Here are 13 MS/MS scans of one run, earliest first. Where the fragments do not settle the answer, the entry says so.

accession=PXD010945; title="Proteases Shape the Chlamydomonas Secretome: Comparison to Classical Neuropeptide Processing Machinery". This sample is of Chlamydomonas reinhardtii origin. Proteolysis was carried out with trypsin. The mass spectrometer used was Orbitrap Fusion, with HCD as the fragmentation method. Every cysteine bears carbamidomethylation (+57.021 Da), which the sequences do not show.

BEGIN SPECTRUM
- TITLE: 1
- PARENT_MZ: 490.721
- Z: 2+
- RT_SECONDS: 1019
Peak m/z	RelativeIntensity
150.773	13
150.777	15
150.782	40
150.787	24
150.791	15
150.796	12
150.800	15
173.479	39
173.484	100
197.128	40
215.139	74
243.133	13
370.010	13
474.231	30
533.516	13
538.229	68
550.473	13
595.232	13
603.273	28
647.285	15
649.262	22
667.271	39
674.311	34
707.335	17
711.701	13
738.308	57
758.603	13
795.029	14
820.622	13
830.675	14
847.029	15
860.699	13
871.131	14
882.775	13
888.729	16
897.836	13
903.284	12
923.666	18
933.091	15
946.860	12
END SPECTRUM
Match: ELAESEM(+15.99)R (confidence 90%)
Stretches of unproven order: E1-L2, S5-R8
Peak assignments:
215.139	a2+
538.229	y4+
738.308	y6+
667.271	y5+
674.311	y6-CH4SO+
474.231	y4-CH4SO+
603.273	y5-CH4SO+
649.262	y5-H2O+
243.133	b2+

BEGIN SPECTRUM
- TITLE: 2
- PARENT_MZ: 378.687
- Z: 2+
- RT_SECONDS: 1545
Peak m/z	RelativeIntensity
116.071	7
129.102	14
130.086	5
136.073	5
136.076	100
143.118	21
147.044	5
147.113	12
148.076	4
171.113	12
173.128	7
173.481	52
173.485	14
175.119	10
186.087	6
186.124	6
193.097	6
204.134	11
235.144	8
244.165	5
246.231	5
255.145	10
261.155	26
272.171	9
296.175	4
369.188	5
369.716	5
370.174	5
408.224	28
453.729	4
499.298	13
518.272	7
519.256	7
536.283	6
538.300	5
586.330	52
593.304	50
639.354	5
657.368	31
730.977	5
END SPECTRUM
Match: YGQFGGK (confidence 99%)
Stretches of unproven order: none
Peak assignments:
136.076	imm Y
593.304	y6+
408.224	y4+
261.155	y3+
129.102	y1-H2O+
147.113	y1+
204.134	y2+
519.256	y5-NH3+
193.097	a2+
186.124	y2-H2O+
536.283	y5+
186.087	GQ internal
130.086	y1-NH3+
370.174	p-NH3++

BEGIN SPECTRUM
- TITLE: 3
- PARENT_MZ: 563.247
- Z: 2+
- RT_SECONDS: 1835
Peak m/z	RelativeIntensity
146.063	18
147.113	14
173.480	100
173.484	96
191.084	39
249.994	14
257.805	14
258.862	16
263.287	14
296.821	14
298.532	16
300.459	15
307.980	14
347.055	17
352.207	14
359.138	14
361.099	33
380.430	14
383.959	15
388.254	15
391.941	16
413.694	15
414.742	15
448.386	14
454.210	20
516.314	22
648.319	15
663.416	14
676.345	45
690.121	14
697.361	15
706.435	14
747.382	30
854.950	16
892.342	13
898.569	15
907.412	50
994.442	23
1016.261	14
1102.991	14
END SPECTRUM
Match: MSCACGALQK (confidence 99%)
Stretches of unproven order: G6-A7, L8-Q9
Peak assignments:
907.412	y8+
676.345	y6+
191.084	a2+
361.099	b3-H2O+
747.382	y7+
994.442	y9+
516.314	y5+
454.210	y8++
388.254	y3+
147.113	y1+

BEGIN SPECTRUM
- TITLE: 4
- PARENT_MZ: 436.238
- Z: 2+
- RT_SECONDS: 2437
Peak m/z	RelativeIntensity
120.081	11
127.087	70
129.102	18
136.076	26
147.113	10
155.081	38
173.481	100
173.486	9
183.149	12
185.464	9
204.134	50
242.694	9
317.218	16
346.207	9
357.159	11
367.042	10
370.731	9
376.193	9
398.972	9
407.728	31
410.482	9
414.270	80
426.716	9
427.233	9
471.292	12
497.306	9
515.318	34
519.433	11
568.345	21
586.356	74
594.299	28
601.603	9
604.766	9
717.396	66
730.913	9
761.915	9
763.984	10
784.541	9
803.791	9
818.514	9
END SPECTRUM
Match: GPMATPIGK (confidence 99%)
Stretches of unproven order: none
Peak assignments:
414.270	y4+
586.356	y6+
127.087	a2+
717.396	y7+
204.134	y2+
155.081	b2+
515.318	y5+
407.728	y8++
568.345	y6-H2O+
129.102	y1-H2O+
317.218	y3+
357.159	b4+
147.113	y1+
427.233	p-H2O++
497.306	y5-H2O+

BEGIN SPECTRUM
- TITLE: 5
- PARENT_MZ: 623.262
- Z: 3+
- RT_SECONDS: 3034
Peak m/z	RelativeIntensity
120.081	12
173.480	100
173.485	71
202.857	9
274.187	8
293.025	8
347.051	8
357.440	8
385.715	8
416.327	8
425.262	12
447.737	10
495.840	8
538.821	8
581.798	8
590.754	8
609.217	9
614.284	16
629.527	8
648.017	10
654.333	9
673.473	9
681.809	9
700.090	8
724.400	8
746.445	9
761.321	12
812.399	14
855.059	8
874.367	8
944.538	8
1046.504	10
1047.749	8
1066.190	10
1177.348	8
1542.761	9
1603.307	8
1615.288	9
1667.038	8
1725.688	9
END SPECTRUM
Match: CSVCGEESFGTGGDHIR (confidence 90%)
Stretches of unproven order: C1-V3, C4-E7, S8-F9, G10-T11, G12-D14, H15-R17
Peak assignments:
812.399	y8+
761.321	y14++
425.262	y3+
120.081	imm F
1046.504	y10+
654.333	y6+

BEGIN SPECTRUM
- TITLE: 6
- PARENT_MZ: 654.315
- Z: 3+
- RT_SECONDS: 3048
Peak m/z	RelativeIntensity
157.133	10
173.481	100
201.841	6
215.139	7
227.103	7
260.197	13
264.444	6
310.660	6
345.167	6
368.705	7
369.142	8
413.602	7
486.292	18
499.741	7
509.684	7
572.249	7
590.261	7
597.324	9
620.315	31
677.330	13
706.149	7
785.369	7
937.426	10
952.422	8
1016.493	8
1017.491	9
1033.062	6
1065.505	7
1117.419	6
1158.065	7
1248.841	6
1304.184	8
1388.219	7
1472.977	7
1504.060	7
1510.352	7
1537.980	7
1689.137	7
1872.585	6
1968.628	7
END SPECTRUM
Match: LASCSAVQGAGSEEQPEIK (confidence 60%)
Peak assignments:
486.292	y4+
677.330	y13-H2O++
260.197	y2+
157.133	a2+
1017.491	y9+ M+1
597.324	y5-NH3+
1016.493	y9+
499.741	y9-H2O++
590.261	b6+
572.249	b6-H2O+

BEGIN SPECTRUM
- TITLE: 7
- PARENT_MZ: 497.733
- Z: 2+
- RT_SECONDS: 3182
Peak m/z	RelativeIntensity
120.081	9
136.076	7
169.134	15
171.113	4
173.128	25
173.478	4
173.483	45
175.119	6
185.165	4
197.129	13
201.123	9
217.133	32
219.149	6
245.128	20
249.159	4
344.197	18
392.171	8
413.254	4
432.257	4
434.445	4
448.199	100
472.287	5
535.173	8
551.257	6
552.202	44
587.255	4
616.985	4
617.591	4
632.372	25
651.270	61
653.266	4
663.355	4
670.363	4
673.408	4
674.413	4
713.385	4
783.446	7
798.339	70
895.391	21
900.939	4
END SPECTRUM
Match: VPFVCGCR (confidence 99%)
Stretches of unproven order: G6-C7
Peak assignments:
448.199	y7++
798.339	y6+
651.270	y5+
552.202	y4+
217.133	PF-CO internal
895.391	y7+
245.128	PF internal
344.197	b3+
169.134	a2+
197.129	b2+
120.081	imm F
392.171	y3+
535.173	y4-NH3+
175.119	y1+

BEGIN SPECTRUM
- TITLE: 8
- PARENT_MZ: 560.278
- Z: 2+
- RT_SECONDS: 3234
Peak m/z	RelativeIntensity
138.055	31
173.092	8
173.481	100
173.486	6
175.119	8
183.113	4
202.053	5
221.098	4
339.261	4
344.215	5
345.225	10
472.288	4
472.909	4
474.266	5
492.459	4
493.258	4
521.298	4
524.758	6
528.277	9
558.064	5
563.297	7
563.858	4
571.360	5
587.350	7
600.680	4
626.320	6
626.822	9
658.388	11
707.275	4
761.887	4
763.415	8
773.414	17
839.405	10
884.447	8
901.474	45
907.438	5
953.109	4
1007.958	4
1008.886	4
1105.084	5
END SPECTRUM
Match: AM(+15.99)QDALEGLR (confidence 99%)
Stretches of unproven order: G8-L9
Peak assignments:
901.474	y8+
773.414	y7+
658.388	y6+
345.225	y3+
528.277	p-CH4SO++
175.119	y1+
884.447	y8-NH3+
587.350	y5+
524.758	y9++
474.266	y4+

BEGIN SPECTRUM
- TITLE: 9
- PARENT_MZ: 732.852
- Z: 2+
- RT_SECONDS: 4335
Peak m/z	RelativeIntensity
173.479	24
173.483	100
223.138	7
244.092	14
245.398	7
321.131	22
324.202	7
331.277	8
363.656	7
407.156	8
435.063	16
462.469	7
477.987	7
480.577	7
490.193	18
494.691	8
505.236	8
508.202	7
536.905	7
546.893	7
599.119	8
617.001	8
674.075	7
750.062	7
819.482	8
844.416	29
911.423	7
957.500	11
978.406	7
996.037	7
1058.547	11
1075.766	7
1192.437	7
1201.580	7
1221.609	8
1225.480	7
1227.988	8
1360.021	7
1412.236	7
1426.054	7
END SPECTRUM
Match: DQYTLLPETNDR (confidence 90%)
Stretches of unproven order: D1-Q2, L6-E8, T9-R12
Peak assignments:
844.416	y7+
490.193	b4-H2O+
244.092	b2+
1058.547	y9+
957.500	y8+
1221.609	y10+
407.156	b3+
505.236	y4+
508.202	b4+

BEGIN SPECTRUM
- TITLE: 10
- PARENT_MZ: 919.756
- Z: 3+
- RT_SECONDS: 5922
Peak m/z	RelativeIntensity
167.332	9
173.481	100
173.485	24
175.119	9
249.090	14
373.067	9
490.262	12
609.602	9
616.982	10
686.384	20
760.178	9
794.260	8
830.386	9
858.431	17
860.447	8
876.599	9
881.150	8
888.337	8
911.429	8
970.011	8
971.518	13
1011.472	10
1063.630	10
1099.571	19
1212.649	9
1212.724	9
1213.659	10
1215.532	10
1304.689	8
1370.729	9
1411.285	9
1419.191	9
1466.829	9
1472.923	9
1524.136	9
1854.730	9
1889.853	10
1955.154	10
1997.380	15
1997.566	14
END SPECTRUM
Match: KFEVYSFEGPGVAMGM(+15.99)YNTEESIR (confidence 55%)
Peak assignments:
1011.472	y8+
1215.532	y10+
175.119	y1+
830.386	y7-H2O+

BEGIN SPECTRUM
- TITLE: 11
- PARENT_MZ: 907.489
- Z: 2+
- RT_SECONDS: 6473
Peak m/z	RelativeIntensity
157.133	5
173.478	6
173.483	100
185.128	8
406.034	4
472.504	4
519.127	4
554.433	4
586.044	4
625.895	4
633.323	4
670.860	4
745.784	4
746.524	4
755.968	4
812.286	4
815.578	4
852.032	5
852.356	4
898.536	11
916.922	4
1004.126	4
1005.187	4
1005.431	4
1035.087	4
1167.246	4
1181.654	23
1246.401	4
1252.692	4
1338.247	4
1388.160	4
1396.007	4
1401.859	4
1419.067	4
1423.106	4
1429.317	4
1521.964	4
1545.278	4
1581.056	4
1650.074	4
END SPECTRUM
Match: ALVYDAPGEPLEALSLR (confidence 90%)
Stretches of unproven order: A1-L2, V3-D5, P7-E9, P10-R17
Peak assignments:
1181.654	y11+
898.536	y8+
185.128	b2+
157.133	a2+
1252.692	y12+
633.323	b6+

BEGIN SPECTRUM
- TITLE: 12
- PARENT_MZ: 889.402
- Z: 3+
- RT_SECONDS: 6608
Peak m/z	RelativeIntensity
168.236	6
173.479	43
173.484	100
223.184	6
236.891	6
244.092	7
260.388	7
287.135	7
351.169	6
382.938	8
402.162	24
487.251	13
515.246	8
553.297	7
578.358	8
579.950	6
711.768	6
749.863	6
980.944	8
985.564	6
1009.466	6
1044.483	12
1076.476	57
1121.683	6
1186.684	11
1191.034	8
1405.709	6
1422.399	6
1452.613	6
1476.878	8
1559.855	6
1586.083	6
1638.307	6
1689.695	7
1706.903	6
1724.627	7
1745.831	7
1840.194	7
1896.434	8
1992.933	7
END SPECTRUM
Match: TGQDIPDDVVM(+15.99)EICQHSNFLGM(+15.99)K (confidence 60%)
Peak assignments:
1076.476	y18++
402.162	b4+
487.251	a5+
1044.483	y18-CH4SO++
515.246	b5+
287.135	b3+
351.169	y3+

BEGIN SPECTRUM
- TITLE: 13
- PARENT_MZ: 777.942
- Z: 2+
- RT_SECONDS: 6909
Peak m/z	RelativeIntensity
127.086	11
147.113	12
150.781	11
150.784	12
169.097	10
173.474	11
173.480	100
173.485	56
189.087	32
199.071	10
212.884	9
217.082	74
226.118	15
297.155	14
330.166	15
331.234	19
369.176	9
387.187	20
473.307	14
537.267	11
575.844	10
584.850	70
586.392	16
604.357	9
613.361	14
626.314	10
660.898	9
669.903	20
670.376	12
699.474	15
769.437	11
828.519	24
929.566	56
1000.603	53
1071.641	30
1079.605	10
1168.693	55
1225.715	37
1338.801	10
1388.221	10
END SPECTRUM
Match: SELGPAATELLAAALK (confidence 99%)
Stretches of unproven order: S1-E2, A14-L15
Peak assignments:
217.082	b2+
584.850	y12++
929.566	y9+
1168.693	y12+
1000.603	y10+
1225.715	y13+
189.087	a2+
1071.641	y11+
828.519	y8+
669.903	y14++
387.187	b4+
331.234	y3+
586.392	y6+
699.474	y7+
330.166	b3+
226.118	GPA internal
473.307	y5+
613.361	y13++
297.155	GPAA internal
147.113	y1+
537.267	b6-H2O+
199.071	b2-H2O+
1338.801	y14+
169.097	PA internal
575.844	y12-H2O++
626.314	b7+
660.898	y14-H2O++
604.357	y13-H2O++
369.176	b4-H2O+